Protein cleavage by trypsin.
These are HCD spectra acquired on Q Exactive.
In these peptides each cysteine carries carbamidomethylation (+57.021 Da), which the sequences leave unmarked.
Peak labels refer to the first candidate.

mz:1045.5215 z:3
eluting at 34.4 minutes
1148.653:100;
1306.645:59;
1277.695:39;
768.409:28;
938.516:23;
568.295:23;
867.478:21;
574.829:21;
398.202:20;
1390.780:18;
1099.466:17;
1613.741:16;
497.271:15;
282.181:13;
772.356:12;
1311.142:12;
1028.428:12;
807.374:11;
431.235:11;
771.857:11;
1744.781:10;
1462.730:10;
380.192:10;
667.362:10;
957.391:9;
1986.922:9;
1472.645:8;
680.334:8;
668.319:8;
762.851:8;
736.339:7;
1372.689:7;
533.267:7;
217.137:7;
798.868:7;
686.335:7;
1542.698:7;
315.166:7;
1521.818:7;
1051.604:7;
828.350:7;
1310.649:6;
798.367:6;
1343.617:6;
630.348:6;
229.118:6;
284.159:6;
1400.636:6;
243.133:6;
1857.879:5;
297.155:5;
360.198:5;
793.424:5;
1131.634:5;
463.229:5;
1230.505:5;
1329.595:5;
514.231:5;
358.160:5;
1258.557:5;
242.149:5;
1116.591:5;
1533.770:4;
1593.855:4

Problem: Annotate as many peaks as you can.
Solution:
y3: 360.198
y4: 431.235
y5: 568.295
y6: 667.362
y7: 768.409
y8: 867.478
y9: 938.516
y10: 1051.604
y11: 1148.653
y11^2: 574.829
y12: 1277.695
y13: 1390.780
y14: 1521.818
y24^2: 1310.649
b3: 315.166
b13^2: 736.339
b14: 1542.698
b14^2: 771.857
b15: 1613.741
b15^2: 807.374
b16: 1744.781
b17: 1857.879
b18: 1986.922
y11-NH3: 1131.634
y12-H2O^2: 630.348
b3-H2O: 297.155
b4-H2O: 398.202
b5-H2O: 497.271
b14-H2O^2: 762.851
b15-H2O^2: 798.367
b15-NH3^2: 798.868
internal IE: 243.133
internal PLA: 282.181
internal PDHL: 463.229
b14^2+i: 772.356
y24^2+i: 1311.142

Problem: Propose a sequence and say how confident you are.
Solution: NVTTVPDHLSYDEAAMIEPLAVTVHAANR (confident, 99%)

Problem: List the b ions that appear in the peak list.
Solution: b3, b13, b14, b15, b16, b17 and b18.